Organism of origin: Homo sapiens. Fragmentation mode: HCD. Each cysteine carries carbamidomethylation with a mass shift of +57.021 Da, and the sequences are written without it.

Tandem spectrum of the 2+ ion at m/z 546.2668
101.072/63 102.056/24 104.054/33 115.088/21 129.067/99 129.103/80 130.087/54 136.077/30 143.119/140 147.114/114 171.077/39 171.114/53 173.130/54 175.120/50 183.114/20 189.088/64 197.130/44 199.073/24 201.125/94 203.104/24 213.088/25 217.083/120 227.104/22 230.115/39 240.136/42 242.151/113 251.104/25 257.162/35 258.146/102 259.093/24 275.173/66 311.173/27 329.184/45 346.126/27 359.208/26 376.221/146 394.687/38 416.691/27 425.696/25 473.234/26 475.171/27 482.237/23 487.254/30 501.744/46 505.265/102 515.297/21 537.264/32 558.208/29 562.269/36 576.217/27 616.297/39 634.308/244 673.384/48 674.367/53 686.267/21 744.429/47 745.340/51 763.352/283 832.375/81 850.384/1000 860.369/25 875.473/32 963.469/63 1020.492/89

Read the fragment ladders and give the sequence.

The precursor at m/z 546.2668 with charge 2+ has a neutral mass of 1090.519 Da.

y ions, from the C-terminus, starting at water plus a proton (19.018):
y1 147.114: +128.096 = K
y2 275.173: +128.059 = Q
y3 376.221: +101.048 = T
y4 505.265: +129.044 = E
y5 634.308: +129.043 = E
y6 763.352: +129.044 = E
y7 850.384: +87.032 = S
y8 963.469: +113.085 = L/I
y9 1020.492: +57.023 = G
From the final y ion to the whole peptide (MH+): 71.03 = A

The b ladder begins at 1.007 (a proton) and is read from the N-terminus:
b? 129.067: +128.060 = perhaps Q, or A + G (order unknown)
b? 242.151: +113.084 = L/I
b? 329.184: +87.033 = S

The matching sequence is AGLSEEETQK, which has a calculated mass of 1090.514 Da. Telling L from I takes more than these masses.

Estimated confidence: 0.99
Peaks accounted for: a_2 = 101.07, E immonium = 102.06, b_2 = 129.07, y_1-H2O = 129.10, y_1-NH3 = 130.09, internal GL-CO = 143.12, y_1 = 147.11, internal GL = 171.11, internal LS-CO = 173.13, internal LS-H2O = 183.11, internal SE-CO = 189.09, internal SE-H2O = 199.07, internal LS = 201.13, internal SE = 217.08, internal TQ = 230.12, b_3 = 242.15, y_2-H2O = 257.16, y_2-NH3 = 258.15, internal EE = 259.09, y_2 = 275.17, b_4-H2O = 311.17, b_4 = 329.18, internal SEE = 346.13, y_3 = 376.22, y_7-H2O++ = 416.69, y_7++ = 425.70, y_8-H2O++ = 473.23, internal SEEE = 475.17, y_8++ = 482.24, y_4-H2O = 487.25, y_9-H2O++ = 501.74, y_4 = 505.27, prec-H2O++ = 537.26, y_5-H2O = 616.30, y_5 = 634.31, y_6-H2O = 745.34, y_6 = 763.35, y_7-H2O = 832.38, y_7 = 850.38, y_8 = 963.47, y_9 = 1020.49